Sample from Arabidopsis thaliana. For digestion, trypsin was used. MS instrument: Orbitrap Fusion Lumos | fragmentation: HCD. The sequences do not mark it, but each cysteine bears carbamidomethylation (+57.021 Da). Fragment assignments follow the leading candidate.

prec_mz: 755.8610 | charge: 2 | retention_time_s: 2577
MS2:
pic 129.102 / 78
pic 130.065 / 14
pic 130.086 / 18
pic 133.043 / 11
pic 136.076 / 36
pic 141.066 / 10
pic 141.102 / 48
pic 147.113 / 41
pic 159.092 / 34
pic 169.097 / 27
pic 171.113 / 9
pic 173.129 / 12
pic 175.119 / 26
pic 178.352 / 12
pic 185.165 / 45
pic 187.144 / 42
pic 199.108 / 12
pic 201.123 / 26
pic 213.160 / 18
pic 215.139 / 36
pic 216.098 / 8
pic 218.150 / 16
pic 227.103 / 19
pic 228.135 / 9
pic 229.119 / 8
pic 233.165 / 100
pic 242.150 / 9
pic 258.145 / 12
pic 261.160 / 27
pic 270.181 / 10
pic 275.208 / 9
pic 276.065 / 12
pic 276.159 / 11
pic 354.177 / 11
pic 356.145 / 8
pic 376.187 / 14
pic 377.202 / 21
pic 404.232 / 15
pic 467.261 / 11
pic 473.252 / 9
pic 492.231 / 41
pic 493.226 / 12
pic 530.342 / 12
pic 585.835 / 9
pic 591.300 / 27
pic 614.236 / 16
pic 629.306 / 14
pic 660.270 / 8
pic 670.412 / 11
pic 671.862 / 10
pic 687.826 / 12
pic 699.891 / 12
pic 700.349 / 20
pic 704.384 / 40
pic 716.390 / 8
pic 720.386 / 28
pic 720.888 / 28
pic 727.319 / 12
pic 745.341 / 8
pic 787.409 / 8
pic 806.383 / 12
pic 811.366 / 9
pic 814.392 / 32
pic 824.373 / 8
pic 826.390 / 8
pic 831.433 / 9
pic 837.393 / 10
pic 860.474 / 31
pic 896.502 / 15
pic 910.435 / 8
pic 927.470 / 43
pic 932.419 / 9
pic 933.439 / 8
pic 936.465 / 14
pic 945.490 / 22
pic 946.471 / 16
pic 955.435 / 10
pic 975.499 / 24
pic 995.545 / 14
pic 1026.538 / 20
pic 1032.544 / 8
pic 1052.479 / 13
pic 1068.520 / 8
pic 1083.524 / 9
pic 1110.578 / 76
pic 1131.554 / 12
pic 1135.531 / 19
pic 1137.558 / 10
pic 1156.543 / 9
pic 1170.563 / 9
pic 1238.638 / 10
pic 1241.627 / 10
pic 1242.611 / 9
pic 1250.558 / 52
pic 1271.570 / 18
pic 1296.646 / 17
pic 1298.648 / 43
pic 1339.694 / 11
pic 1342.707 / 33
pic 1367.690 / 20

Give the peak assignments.
147.113: y1, 276.159: y2, 377.202: y3, 492.231: y4, 591.300: y5, 704.384: y6, 860.474: y8, 975.499: y9, 1135.531: y10, 1250.558: y11, 261.160: b2, 376.187: b3, 129.102: y1-H2O, 130.086: y1-NH3, 258.145: y2-H2O, 233.165: a2, 270.181: int. GVL, 133.043: Imm-C(cam)

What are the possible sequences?
LFDCDGVLVDTEK (high, 99%)

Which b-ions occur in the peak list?
b2 and b3.

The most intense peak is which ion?
The peak at m/z 233.165 is assigned to a2, which represents the first 2 residues (LF), charge 1+, minus CO.

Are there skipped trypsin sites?
Missed sites: 0.

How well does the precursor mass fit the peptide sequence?
The error is +3.5 ppm relative to the theoretical m/z of 755.8583.